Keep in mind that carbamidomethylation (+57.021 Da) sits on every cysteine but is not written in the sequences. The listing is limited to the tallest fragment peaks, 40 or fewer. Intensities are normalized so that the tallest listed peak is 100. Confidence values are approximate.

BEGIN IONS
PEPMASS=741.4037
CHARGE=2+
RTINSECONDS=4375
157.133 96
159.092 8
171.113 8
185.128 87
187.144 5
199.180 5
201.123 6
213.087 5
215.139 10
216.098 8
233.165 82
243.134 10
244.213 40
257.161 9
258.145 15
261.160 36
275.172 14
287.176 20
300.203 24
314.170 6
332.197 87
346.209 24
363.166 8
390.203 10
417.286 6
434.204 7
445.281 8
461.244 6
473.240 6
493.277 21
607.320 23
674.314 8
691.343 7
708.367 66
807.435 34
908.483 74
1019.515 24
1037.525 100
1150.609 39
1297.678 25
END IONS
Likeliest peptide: AIFIETVTNFAQK
Conf.: very high, 99%
Modified residues: none
Calculated mass: 1480.7926 Da
Explained intensity: 87%
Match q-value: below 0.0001
Observed mass: 1480.793 Da
Stretches of unproven order: A1-I2, Q12-K13
Fragment assignments: 157.133: a2 | 185.128: b2 | 201.123: int TV | 215.139: int IE-CO | 216.098: int TN | 233.165: int IF-CO | 243.134: int IE | 257.161: y2-H2O | 258.145: y2-NH3 | 261.160: int IF | 275.172: y2 | 332.197: b3 | 346.209: y3 | 363.166: int TNF | 390.203: int FIE | 417.286: a4 | 434.204: int TNFA | 445.281: b4 | 493.277: y4 | 607.320: y5 | 691.343: y6-NH3 | 708.367: y6 | 807.435: y7 | 908.483: y8 | 1019.515: y9-H2O | 1037.525: y9 | 1150.609: y10 | 1297.678: y11

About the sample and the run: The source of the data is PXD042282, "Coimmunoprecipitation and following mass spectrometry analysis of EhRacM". Biological source: Entamoeba histolytica HM-1:IMSS. Recorded for this sample: strain: HM-1:IMSS; material: trophozoites; genotype: empty vector (pEhEx-HA mock); treatment: DSP crosslinking; medium: BIS medium; extract: anti-HA co-immunoprecipitation eluate. Proteins were digested with trypsin. Measured on Orbitrap Fusion Lumos.